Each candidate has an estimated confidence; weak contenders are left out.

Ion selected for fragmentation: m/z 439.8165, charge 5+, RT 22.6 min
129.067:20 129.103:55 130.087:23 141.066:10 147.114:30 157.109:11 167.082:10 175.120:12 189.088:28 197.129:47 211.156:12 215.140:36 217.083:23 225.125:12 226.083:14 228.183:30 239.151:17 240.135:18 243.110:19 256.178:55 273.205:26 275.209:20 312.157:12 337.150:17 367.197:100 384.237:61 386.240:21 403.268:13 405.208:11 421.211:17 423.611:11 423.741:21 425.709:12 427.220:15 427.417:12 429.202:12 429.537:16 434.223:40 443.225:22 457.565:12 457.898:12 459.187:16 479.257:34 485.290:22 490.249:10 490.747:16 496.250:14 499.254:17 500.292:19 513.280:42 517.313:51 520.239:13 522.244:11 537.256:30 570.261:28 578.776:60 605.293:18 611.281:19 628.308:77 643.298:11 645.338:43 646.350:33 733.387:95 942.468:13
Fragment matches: 129.103 (y1-H2O+), 130.087 (y1-NH3+), 147.114 (y1+), 189.088 (int(SE-CO)), 217.083 (int(SE)), 228.183 (a2+), 239.151 (b2-NH3+), 243.110 (int(NQ)), 256.178 (b2+), 275.209 (y2+), 367.197 (y6++), 384.237 (b3+), 386.240 (y3-NH3+), 403.268 (y3+), 423.741 (y7++), 434.223 (b7-H2O++), 443.225 (b7++), 459.187 (int(SENQ)), 479.257 (y8-H2O++), 496.250 (b4-NH3+), 513.280 (b4+), 517.313 (y4+), 537.256 (b9++), 611.281 (b5-NH3+), 628.308 (b5+), 646.350 (y5+), 733.387 (y6+)
Top candidate: RVQEDKEMGM[Oxidation]EISENQKK (confidence 0.90); RVQEDKEM[Oxidation]GMEISENQKK (confidence 0.10)
The site of the modification is ambiguous.
Monoisotopic mass: 2194.0358 Da | Error: +4.7 ppm | Protein: Spermatogenesis-associated protein 13 (SPATA13, Q96N96) | Position in protein: 562-579 | Order not shown by the fragments: R1-V2, K6-E7, M8-G9, M10-E11

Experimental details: Organism: Homo sapiens. Protease: trypsin. Which fragmentation method? HCD.